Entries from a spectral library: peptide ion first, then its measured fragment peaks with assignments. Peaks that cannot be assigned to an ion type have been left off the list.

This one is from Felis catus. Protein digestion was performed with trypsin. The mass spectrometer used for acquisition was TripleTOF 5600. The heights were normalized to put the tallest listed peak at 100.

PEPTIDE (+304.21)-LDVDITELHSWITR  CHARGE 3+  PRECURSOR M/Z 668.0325
110.0727	43	immonium H
158.0908	11	y1-NH3
175.1209	13	y1
201.1257	15	int DI-CO
215.1028	8	int DV
225.0993	11	int HS
229.1191	8	int DI
231.0979	8	int TE
274.1192	23	int SW
276.1634	10	y2
389.2511	9	y3
411.1769	10	int HSW
418.2968	23	b1
533.3196	77	b2
575.3191	8	y4
632.3950	14	b3
662.3544	35	parent-NH3+++
662.3694	66	y5
747.4193	100	b4
781.4092	14	y6-H2O
799.4236	76	y6
860.4989	26	b5
912.4988	25	y7
1090.5997	9	b7
1142.5999	23	y9
Match confidence: confident

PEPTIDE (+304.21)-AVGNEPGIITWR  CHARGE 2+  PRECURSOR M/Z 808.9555
175.1186	6	y1
348.2613	3	a1
376.2476	21	b1
462.2475	3	y3
475.3104	5	b2
646.3807	3	b4
775.4355	4	b5
825.4722	3	y7-NH3
842.4772	17	y7
953.5288	3	y8-H2O
1085.5599	3	y9
1142.6046	13	y10
1241.6720	9	y11
1616.9031	100	parent
Match confidence: confident

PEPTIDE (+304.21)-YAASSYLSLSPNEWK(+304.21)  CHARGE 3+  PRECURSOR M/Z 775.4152
136.0758	77	immonium Y
159.0913	9	immonium W
173.1286	13	int LS-CO
201.1231	14	int LS
212.1014	28	int PN
288.1570	8	int SLS
341.1434	29	int PNE
440.2782	18	a1
451.3139	78	y1
468.2736	83	b1
511.3170	9	a2
539.3101	67	b2
582.3546	9	a3
610.3442	47	b3
679.3710	13	b4-H2O
697.3761	40	b4
748.4399	9	y3-H2O
766.4018	100	b5-H2O
766.4506	16	y3
784.4191	72	b5
880.4937	13	y4
929.4713	44	b6-H2O
947.4924	38	b6
959.5073	9	y5-H2O
977.5357	81	y5
1060.5734	18	b7
1064.5508	17	y6
1129.5806	54	b8-H2O
1147.5990	16	b8
Match confidence: confident

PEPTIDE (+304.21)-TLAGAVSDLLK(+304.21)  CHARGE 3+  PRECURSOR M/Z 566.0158
388.2472	14	y4-NH3++
406.2596	16	b1
451.3128	100	y1
519.3512	10	b2
564.4099	10	y2
590.3828	18	b3
647.4003	29	b4
718.4306	42	b5
1019.5581	13	b8
Match confidence: confident